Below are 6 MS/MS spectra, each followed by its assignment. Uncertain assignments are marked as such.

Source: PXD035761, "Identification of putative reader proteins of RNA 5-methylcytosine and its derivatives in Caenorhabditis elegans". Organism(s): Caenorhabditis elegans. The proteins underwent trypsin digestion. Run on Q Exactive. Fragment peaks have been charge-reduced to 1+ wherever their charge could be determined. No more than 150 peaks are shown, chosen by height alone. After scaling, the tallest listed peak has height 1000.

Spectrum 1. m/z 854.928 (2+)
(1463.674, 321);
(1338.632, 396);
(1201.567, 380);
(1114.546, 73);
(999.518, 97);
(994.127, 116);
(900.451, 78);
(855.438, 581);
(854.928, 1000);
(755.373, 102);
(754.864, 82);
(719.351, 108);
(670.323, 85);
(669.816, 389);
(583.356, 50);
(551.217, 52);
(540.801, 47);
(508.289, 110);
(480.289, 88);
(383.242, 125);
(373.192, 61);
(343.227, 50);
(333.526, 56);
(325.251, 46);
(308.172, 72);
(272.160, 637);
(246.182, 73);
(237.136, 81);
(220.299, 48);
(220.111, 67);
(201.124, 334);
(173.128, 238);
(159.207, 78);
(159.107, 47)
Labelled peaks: 246.182 y2, 383.242 y3, 583.356 y5, 900.451 y8, 999.518 y9, 1114.546 y10, 1201.567 y11, 1338.632 y12, 669.816 y12(2+), 719.351 y13(2+), 754.864 y14(2+), 201.124 b2, 272.160 b3, 508.289 b5, 1463.674 b14, 173.128 a2, 480.289 a5, 854.928 precursor(2+), 237.136 internal-VH, 308.172 internal-AVH, 670.323 y12(2+) M+1
Sequence: TVAVHSDVDSN(+0.98)SLHVK 95%

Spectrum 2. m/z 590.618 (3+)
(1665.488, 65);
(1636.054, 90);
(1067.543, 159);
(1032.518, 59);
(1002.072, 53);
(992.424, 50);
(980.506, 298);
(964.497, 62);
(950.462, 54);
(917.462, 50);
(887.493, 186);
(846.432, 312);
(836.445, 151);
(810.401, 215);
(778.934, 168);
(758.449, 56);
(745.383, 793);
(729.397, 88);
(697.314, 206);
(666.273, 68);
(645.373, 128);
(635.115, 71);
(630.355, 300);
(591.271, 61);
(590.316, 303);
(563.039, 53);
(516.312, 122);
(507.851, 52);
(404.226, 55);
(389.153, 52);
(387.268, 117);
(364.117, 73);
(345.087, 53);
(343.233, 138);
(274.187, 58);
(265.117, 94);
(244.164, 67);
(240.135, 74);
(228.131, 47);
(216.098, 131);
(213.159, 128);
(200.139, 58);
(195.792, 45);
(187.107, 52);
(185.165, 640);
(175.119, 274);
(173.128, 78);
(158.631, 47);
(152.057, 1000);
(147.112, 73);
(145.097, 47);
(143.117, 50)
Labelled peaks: 175.119 y1, 274.187 y2, 387.268 y3, 516.312 y4, 630.355 y5, 745.383 y6, 846.432 y7, 917.462 y8, 213.159 b2, 185.165 a2, 364.117 internal-DTM(+15.99)
Sequence: IVDTM(+15.99)YNATN(+0.98)NELVR 95%

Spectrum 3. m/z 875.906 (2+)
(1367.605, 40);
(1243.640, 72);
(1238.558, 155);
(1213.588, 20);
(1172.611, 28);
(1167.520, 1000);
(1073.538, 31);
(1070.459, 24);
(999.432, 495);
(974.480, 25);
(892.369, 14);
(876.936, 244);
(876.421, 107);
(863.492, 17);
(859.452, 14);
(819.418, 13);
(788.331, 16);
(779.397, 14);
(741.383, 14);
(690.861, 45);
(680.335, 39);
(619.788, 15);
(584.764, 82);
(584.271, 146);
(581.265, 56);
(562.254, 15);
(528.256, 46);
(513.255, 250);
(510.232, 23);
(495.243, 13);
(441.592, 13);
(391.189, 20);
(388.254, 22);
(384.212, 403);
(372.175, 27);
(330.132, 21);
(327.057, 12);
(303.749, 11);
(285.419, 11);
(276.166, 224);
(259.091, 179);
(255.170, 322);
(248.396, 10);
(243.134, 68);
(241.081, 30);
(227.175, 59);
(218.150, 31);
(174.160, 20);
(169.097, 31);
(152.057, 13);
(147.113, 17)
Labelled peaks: 276.166 y2, 391.189 y3, 528.256 y4, 788.331 y6, 999.432 y8, 1070.459 y9, 1167.520 y10, 584.271 y10(2+), 1238.558 y11, 619.788 y11(2+), 1367.605 y12, 255.170 b2, 384.212 b3, 513.255 b4, 510.232 y4-H2O, 495.243 b4-H2O, 227.175 a2, 169.097 internal-AP, 241.081 internal-EE-H2O, 243.134 internal-IE, 259.091 internal-EE, 330.132 internal-EEA, 372.175 internal-IEE
Sequence: (+27.99)-IIEEAPAPNMEHDTR 85%

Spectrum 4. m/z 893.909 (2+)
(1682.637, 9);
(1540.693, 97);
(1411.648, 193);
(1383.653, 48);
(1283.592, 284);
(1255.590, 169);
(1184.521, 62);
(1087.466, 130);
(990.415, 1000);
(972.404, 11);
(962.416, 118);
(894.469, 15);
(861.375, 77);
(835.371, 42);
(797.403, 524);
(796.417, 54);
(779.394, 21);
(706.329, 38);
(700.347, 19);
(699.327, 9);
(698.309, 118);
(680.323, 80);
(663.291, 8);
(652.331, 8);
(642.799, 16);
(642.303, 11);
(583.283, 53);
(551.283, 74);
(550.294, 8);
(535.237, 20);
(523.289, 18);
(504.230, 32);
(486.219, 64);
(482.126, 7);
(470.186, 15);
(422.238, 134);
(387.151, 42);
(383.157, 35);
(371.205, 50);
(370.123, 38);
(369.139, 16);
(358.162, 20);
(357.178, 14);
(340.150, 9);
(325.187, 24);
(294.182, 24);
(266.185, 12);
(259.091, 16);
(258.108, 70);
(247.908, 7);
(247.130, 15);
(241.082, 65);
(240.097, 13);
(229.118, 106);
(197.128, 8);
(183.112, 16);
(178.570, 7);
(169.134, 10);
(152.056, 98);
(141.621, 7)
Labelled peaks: 247.130 y2, 504.230 y4, 700.347 y6, 797.403 y7, 371.205 b3, 583.283 b5, 698.309 b6, 861.375 b7, 990.415 b8, 1087.466 b9, 1184.521 b10, 1283.592 b11, 642.303 b11(2+), 1411.648 b12, 706.329 b12(2+), 1540.693 b13, 835.371 b14(2+), 229.118 y2-H2O, 358.162 y3-H2O, 486.219 y4-H2O, 779.394 y7-H2O, 972.404 b8-H2O, 535.237 b9-H2O(2+), 962.416 a8, 1255.590 a11, 1383.653 a12, 169.134 internal-PV-CO, 197.128 internal-PV, 241.082 internal-Q(+0.98)E-H2O, 258.108 internal-QQ(+0.98), 259.091 internal-Q(+0.98)E, 294.182 internal-PPV, 325.187 internal-PVQ, 357.178 internal-VQQ(+0.98), 369.139 internal-QQ(+0.98)E-H2O, 387.151 internal-QQ(+0.98)E, 422.238 internal-PPVQ, 551.283 internal-PPVQQ(+0.98), 680.323 internal-PPVQQ(+0.98)E, 642.799 b11(2+) M+1
Sequence: VDRPDDYEPPVQQ(+0.98)EV 98%

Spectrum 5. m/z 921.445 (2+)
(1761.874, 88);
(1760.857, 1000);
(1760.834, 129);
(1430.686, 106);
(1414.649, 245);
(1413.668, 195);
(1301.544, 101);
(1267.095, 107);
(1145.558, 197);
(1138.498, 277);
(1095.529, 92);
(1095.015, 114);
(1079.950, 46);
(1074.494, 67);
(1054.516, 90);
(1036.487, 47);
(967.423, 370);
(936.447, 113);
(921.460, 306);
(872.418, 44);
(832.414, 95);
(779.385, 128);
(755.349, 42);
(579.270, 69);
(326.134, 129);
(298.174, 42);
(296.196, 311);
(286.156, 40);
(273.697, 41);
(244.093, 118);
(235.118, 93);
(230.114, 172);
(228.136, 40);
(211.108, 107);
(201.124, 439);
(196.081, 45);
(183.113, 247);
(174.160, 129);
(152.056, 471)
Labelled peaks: 755.349 y7, 967.423 y9, 1138.498 y11, 1301.544 y12, 201.124 b2, 1074.494 y11-CH4SO, 183.113 b2-H2O, 296.196 b3-H2O
Sequence: ISLVQYGNPN(+0.98)GFSAM(+15.99)AR 85%

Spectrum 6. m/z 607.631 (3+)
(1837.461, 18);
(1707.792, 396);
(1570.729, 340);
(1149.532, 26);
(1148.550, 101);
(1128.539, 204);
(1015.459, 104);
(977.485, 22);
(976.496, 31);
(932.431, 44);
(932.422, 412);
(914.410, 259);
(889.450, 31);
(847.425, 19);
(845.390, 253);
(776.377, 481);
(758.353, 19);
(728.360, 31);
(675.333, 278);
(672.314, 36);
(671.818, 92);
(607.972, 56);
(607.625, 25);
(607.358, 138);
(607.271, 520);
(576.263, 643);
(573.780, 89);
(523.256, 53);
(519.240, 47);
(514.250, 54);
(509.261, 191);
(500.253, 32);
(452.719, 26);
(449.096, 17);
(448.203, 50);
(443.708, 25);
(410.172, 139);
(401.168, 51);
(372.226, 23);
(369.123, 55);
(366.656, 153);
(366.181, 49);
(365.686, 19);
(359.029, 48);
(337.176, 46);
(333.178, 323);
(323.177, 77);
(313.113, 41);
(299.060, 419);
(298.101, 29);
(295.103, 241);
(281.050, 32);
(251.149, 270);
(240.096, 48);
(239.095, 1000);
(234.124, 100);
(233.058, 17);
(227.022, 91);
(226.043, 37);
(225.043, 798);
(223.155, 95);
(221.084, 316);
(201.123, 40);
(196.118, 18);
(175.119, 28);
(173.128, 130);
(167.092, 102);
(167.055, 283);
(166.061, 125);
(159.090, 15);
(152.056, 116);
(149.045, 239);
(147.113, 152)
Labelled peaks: 147.113 y1, 333.178 y3, 167.092 y3(2+), 448.203 y4, 519.240 y5, 576.263 y6, 675.333 y7, 776.377 y8, 889.450 y9, 976.496 y10, 1148.550 y12, 671.818 y13(2+), 728.360 y14(2+), 1570.729 y15, 1707.792 y16, 251.149 b2, 366.181 b3, 337.176 b5(2+), 365.686 b6(2+), 845.390 b7, 932.422 b8, 523.256 b9(2+), 573.780 b10(2+), 914.410 b8-H2O, 514.250 b9-H2O(2+), 1128.539 b10-H2O, 223.155 a2, 173.128 internal-SI-CO, 201.123 internal-SI, 672.314 y13(2+) M+1
Sequence: LHDLH(+57.02)GDSITVGADGEK 75%